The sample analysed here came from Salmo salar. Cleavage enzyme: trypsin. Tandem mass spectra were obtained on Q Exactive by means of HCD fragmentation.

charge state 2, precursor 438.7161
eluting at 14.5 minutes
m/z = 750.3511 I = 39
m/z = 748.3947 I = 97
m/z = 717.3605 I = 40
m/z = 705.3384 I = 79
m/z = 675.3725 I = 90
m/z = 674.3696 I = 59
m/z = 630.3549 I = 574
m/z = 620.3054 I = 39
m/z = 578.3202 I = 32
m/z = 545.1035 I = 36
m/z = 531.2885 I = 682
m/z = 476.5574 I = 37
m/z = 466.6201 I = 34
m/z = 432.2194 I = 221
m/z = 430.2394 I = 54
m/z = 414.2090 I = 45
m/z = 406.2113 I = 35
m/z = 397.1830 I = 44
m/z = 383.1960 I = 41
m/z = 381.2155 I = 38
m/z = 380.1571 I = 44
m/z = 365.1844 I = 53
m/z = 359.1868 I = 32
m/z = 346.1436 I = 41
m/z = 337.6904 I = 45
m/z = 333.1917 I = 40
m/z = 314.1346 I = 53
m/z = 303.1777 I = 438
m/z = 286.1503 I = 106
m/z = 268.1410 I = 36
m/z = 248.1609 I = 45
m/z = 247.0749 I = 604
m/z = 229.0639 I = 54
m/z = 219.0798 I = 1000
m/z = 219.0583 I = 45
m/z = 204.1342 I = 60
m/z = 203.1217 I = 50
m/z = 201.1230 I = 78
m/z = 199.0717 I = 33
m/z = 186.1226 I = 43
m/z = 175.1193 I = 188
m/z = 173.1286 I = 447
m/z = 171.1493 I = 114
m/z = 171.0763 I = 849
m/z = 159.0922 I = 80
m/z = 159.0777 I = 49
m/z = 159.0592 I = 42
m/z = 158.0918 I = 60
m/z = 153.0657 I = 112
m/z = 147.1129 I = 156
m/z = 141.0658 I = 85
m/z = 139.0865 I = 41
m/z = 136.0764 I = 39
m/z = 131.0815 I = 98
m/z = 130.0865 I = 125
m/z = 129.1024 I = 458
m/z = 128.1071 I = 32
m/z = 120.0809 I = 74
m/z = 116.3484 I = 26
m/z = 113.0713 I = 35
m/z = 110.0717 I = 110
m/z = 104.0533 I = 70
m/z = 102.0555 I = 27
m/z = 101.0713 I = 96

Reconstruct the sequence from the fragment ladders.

At charge 2+, a precursor m/z of 438.7161 gives a neutral mass of 875.418 Da.

y ladder, read from the C-terminal end, beginning with water plus a proton (19.018):
y1 175.1193: +156.1015 = R
y2 303.1777: +128.0584 = Q
y3 432.2194: +129.0417 = E
y4 531.2885: +99.0691 = V
y5 630.3549: +99.0664 = V
MH+ - last y ion: 246.07 = maybe D + M; order not shown

b ions, from the N-terminus, starting at a proton (1.007):
b2 247.0749: +246.0676 = maybe D + M; order not shown
b3 346.1436: +99.0687 = V

Putting the steps together: [246.0676 Da]VVEQR. This is not a full sequence.

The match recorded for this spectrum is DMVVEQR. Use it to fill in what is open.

DM accounts for the 246.0676 gap (calc. 246.067).
Peptide mass: 875.417 Da (calculated).

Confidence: 0.99
Annotation:
101.0713 Q immonium
102.0555 E immonium
104.0533 M immonium
158.0918 y1-NH3
175.1193 y1
219.0798 a2
229.0639 b2-H2O
247.0749 b2
286.1503 y2-NH3
303.1777 y2
346.1436 b3
414.2090 y3-H2O
432.2194 y3
531.2885 y4
630.3549 y5